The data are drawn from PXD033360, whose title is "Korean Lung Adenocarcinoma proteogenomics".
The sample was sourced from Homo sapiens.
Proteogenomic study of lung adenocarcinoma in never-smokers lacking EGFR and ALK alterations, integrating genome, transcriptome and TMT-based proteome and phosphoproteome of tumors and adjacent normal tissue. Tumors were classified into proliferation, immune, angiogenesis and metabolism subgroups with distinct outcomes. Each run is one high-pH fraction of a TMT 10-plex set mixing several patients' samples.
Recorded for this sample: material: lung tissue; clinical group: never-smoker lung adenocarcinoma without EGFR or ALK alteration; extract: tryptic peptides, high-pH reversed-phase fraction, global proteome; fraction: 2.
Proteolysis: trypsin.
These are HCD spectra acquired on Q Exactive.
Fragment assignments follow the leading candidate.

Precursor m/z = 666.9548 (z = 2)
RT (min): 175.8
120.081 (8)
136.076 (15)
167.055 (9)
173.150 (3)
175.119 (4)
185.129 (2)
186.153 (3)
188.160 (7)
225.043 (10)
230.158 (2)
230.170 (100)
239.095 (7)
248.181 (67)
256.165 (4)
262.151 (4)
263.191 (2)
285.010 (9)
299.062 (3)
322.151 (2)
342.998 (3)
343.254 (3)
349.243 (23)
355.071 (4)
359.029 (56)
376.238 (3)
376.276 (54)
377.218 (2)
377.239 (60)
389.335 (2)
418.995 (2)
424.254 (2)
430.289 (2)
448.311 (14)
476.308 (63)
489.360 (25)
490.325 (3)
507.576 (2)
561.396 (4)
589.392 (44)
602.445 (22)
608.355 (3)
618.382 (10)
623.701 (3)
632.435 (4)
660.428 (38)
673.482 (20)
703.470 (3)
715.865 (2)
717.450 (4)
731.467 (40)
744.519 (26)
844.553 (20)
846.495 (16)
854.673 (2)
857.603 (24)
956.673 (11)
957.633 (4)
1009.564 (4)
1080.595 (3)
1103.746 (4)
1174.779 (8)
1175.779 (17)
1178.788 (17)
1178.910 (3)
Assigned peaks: 120.08 (immonium F), 185.13 (int. LA), 230.17 (tag ion), 256.17 (int. LAA), 349.24 (a1), 376.28 (y1), 377.24 (b1), 448.31 (a2), 476.31 (b2), 489.36 (y2), 561.40 (a3), 589.39 (b3), 602.45 (y3), 632.44 (a4), 660.43 (b4), 673.48 (y4), 703.47 (a5), 731.47 (b5), 744.52 (y5), 844.55 (b6), 857.60 (y6), 956.67 (y7), 957.63 (b7)
Call: (tmt)-FVLAALLK(tmt)
Confidence: 99%
Formula: C60[13C]8H115N11[15N]2O13
Theoretical neutral mass: 1331.8946 Da
Explained intensity: 65%
Bond coverage: 7 of 7
Source protein: Probable E3 ubiquitin-protein ligase HERC1 (HERC1, Q15751)
Position in protein: 1266-1273
Measured neutral mass: 1331.895 Da
Stretches of unproven order: none